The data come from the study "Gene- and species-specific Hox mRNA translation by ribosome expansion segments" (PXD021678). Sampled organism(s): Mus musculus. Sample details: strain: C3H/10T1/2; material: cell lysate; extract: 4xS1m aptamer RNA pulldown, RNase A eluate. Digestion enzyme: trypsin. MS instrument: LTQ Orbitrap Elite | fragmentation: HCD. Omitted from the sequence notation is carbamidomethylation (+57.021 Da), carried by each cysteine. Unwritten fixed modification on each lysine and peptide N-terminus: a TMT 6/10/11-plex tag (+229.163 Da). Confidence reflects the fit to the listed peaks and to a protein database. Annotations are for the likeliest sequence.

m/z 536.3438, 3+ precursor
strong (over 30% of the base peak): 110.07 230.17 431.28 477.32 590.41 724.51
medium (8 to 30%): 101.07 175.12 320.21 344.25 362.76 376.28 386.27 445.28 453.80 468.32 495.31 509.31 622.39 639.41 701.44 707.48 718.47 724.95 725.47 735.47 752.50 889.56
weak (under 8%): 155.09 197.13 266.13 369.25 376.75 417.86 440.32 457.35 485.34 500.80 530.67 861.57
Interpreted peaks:
110.07 Imm-H
230.17 intact tag
477.32 y2
590.41 y3
724.51 a5
445.28 b6^2
376.28 y1
509.31 b7^2
718.47 y4
752.50 b5
735.47 b5-NH3
622.39 b4-NH3
386.27 b1
468.32 b2-NH3
639.41 b4
101.07 Imm-Q
701.44 y4-NH3
889.56 b6
320.21 b4^2
861.57 a6
530.67 prec-NH3^3
500.80 b7-NH3^2
266.13 int(HQ)
485.34 b2
197.13 int(VP)
457.35 a2
376.75 b5^2
Candidate peptides:
  RVPGLHQLTK	very high
Formula: C67[13C]8H129N19[15N]2O17
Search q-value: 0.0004
Protein's organism: Mus musculus
Neutral mass: 1606.010 Da